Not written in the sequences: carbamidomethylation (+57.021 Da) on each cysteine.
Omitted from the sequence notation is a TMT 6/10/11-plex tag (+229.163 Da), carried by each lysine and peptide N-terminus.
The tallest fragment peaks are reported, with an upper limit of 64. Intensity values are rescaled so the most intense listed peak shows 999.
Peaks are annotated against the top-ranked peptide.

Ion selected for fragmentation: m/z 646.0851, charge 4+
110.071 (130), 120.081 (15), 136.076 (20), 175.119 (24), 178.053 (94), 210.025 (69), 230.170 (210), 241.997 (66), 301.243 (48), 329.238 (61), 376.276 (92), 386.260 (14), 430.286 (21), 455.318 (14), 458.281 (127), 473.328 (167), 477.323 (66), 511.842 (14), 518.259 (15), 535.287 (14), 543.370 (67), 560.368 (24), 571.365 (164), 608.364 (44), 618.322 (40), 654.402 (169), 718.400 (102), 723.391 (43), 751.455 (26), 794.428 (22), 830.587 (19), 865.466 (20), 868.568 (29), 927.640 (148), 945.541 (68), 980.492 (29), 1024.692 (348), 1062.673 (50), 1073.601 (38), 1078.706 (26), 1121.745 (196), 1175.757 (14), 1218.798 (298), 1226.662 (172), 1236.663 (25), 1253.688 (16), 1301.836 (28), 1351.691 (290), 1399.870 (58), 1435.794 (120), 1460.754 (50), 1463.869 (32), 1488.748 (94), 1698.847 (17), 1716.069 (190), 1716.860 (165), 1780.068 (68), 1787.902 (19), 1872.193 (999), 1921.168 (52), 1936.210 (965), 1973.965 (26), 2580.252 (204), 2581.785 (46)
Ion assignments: y1 at 376.28, y2 at 477.32, y3 at 608.36, y4 at 723.39, y5 at 794.43, y6 at 865.47, y7 at 980.49, b4 at 945.54, b5 at 1073.60, b6 at 1236.66, b7 at 1351.69, b8 at 1488.75, b10 at 1716.86, b11 at 1787.90, b13 at 1973.97, b10-H2O at 1698.85, a8 at 1460.75, Imm-H at 110.07, Imm-Y at 136.08, tag ion at 230.17
Assignment: NKEDQYDHLDAADMTK (confidence 99%)
Chemical formula: C102[13C]12H180N25[15N]3O37S
Error: +0.6 ppm
Matched intensity: 21%
Bond coverage: 12 of 15
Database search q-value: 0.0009
Species: Homo sapiens
Observed mass: 2580.311 Da
Residues whose order the peaks leave open: N1-D4

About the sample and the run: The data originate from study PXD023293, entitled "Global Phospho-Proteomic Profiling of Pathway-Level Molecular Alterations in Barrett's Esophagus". The analysed material came from Homo sapiens. The sample: material: esophageal biopsy; multiplexed: Barrett's esophagus, paired adjacent normal and non-Barrett's control biopsies. Proteins were cut into peptides with trypsin. Instrument for these spectra: Q Exactive HF-X. Peaks come from MaxQuant's processed lists, in which most multiply charged fragments are given as 1+.